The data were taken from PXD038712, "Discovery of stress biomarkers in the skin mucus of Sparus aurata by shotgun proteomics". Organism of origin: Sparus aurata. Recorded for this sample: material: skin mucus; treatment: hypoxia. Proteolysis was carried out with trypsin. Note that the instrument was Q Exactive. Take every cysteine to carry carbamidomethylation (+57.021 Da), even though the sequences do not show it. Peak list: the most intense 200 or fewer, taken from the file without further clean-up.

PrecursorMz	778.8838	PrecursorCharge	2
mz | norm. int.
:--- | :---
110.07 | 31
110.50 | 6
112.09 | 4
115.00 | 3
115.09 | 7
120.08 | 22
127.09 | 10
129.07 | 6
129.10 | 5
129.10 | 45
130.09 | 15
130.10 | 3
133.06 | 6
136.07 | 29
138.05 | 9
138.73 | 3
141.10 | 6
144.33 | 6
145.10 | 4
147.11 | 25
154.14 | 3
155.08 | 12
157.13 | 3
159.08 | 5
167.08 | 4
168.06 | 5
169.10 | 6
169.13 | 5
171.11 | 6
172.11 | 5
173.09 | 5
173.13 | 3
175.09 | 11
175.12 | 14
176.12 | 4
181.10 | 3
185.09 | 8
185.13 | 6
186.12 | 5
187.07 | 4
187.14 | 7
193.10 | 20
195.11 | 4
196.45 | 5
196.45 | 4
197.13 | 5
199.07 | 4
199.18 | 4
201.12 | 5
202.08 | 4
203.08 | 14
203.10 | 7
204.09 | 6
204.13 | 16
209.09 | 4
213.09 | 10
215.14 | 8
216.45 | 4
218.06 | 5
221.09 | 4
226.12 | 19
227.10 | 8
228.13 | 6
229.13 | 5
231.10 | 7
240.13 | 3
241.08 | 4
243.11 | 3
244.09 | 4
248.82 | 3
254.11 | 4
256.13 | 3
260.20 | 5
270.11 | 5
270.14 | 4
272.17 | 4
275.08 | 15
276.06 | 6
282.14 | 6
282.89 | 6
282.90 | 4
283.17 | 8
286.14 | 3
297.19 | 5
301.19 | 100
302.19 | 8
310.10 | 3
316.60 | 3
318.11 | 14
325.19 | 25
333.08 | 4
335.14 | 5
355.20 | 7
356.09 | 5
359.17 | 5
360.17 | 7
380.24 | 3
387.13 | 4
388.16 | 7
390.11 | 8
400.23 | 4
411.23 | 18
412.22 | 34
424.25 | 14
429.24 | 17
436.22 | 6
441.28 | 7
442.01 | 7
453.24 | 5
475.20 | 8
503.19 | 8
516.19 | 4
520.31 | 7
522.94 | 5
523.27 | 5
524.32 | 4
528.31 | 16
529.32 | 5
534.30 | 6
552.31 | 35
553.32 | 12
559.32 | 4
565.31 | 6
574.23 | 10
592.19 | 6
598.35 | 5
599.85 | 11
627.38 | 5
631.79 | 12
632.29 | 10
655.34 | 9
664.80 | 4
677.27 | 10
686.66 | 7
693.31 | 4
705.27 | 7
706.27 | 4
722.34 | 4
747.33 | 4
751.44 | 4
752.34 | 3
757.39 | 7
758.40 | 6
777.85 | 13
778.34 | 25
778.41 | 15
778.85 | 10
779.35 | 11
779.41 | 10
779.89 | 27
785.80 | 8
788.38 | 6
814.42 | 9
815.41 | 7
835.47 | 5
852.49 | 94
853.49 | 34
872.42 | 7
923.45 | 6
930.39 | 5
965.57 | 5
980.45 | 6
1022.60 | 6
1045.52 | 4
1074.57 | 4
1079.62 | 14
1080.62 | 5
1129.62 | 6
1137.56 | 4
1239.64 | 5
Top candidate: MADCGGLPQVVQPGK
Conf.: near certain, 99%
Other candidates: n/a
Calculated mass: 1555.7487 Da | Mass error: +2.8 ppm | Explained intensity: 43% | Cleavages seen: 12 of 14 | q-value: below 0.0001 | Order not fixed by the main ion series: M1-A2, P8-Q9
Assignments: 301.19 = y_3; 852.49 = y_8; 129.10 = y_1-H2O; 552.31 = PQVVQ internal; 412.22 = y_4-NH3; 853.49 = y_8 M+1; 325.19 = PQV internal; 147.11 = y_1; 411.23 = y_4-H2O; 429.24 = y_4; 528.31 = y_5; 204.13 = y_2; 130.09 = y_1-NH3; 275.08 = CGG internal; 203.08 = b_2; 318.11 = b_3; 1079.62 = y_11; 424.25 = PQVV internal; 553.32 = PQVVQ internal M+1; 175.09 = a_2; 677.27 = a_7; 390.11 = DCGG internal; 302.19 = y_3 M+1; 283.17 = y_3-H2O; 705.27 = b_7; 388.16 = CGGL internal; 228.13 = GGL internal; 592.19 = b_6; 1022.60 = y_10; 186.12 = y_2-H2O; 835.47 = y_8-NH3; 627.38 = y_6; 965.57 = y_9; 1080.62 = y_11 M+1; 1239.64 = y_12; 529.32 = y_5 M+1; 333.08 = DCG internal; 706.27 = b_7 M+1